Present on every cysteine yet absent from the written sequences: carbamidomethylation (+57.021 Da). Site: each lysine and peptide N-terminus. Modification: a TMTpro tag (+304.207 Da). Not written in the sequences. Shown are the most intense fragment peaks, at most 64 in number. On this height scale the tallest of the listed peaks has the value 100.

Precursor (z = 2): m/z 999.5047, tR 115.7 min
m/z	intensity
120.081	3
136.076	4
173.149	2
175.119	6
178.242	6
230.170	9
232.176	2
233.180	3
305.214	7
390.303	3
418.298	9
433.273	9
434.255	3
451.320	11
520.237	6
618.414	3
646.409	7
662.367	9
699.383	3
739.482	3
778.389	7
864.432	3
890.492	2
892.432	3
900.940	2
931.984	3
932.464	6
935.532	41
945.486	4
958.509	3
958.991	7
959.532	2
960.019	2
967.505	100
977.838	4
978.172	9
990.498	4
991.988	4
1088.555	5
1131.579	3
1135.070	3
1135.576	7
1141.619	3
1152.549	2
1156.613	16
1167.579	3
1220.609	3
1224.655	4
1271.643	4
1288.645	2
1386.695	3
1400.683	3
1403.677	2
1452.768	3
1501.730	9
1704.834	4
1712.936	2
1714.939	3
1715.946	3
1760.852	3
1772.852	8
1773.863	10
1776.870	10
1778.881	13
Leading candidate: QTEDNM(ox)LFYTIFR
Assignment confidence: 90%
PTMs: oxidation on M6
Chemical formula: C84[13C]7H137N19[15N]2O27S
Precursor mass error: +3.0 ppm
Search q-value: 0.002
Measured neutral mass: 1996.995 Da
Order not fixed by the main ion series: T2-D4, Y9-F12
Marked peaks:
120.081	3	imm(F)
136.076	4	imm(Y)
173.149	2	?
175.119	6	y1
178.242	6	?
230.170	9	?
232.176	2	?
233.180	3	?
305.214	7	tag ion
390.303	3	?
418.298	9	?
433.273	9	b1
434.255	3	?
451.320	11	?
520.237	6	?
618.414	3	?
646.409	7	?
662.367	9	?
699.383	3	y5
739.482	3	?
778.389	7	b4
864.432	3	a5
890.492	2	?
892.432	3	b5
900.940	2	?
931.984	3	?
932.464	6	?
935.532	41	?
945.486	4	?
958.509	3	?
958.991	7	?
959.532	2	y7
960.019	2	?
967.505	100	precursor-CH4SO(2+)
977.838	4	?
978.172	9	?
990.498	4	precursor-H2O(2+)
991.988	4	?
1088.555	5	y8-H2O
1131.579	3	?
1135.070	3	?
1135.576	7	?
1141.619	3	?
1152.549	2	b7
1156.613	16	y9-CH4SO
1167.579	3	?
1220.609	3	y9
1224.655	4	?
1271.643	4	y10-CH4SO
1288.645	2	?
1386.695	3	?
1400.683	3	y11-CH4SO
1403.677	2	?
1452.768	3	?
1501.730	9	y12-CH4SO
1704.834	4	?
1712.936	2	?
1714.939	3	?
1715.946	3	?
1760.852	3	?
1772.852	8	?
1773.863	10	?
1776.870	10	?
1778.881	13	?

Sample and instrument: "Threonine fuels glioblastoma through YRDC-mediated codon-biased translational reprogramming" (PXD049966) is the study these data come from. The sample was prepared from Homo sapiens. The sample: strain: GSC456; material: glioblastoma stem cells; health: glioblastoma; fraction: 04. Digestion was done with trypsin. Fragment spectra were generated by HCD and measured on Orbitrap Fusion Lumos.